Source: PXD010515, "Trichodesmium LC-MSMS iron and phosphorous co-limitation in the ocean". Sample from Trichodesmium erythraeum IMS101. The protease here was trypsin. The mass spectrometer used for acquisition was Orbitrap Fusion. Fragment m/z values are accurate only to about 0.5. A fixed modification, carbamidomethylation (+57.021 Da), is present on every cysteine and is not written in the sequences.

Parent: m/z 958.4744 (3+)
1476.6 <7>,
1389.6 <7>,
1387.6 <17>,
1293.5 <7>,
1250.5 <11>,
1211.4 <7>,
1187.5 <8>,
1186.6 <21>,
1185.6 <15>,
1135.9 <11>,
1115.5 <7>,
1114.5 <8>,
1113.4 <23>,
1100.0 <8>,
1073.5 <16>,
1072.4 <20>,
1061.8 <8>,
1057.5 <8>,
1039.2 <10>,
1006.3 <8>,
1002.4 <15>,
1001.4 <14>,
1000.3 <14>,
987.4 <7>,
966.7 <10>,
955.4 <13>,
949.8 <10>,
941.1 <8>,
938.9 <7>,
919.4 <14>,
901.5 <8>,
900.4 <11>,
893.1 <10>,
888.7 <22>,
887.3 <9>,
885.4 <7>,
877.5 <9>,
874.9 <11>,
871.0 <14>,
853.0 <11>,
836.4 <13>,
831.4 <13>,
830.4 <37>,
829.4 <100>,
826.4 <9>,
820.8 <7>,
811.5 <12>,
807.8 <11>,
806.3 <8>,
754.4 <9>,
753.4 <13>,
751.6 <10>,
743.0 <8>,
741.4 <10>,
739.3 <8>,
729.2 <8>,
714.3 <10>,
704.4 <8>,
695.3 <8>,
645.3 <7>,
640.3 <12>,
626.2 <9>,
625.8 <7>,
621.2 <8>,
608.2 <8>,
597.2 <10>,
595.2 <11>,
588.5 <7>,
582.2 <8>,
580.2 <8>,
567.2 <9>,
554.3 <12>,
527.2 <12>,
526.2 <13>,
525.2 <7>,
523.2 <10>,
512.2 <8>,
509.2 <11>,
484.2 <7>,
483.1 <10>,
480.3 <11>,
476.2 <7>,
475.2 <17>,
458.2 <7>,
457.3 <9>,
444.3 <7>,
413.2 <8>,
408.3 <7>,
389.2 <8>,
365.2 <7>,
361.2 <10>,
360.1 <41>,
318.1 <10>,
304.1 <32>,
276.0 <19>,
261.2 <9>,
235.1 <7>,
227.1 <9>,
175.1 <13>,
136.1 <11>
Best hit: GAFIHNIM[+15.9949]PLISSPEHGTYFGLN[+0.9840]GQR
Posterior probability: 0.95
Calculated mass: 2872.3966 Da
From protein: FeMo cofactor biosynthesis protein NifB (Tery_4133, Q10X83)
Taxon: Trichodesmium erythraeum
Stretches of unproven order: G1-F3, P14-E15, G17-T18, Y19-F20, G21-L22, G24-Q25
Assignments:
mz,ion
829.4,y22^3
360.1,y3
1113.4,y10
276.0,b3
475.2,y4
753.4,b7
175.1,y1
955.4,y8
526.2,b5
640.3,b6
1250.5,y11
136.1,imm. Y
900.4,b8
361.2,y3 iso1
826.4,y15^2
1114.5,y10 iso1
901.5,b8 iso1
389.2,b4
625.8,y11^2
1293.5,b12-NH3
476.2,y4 iso1
938.9,y17^2
588.5,y16^3
645.3,y6
1476.6,y13
987.4,y18^2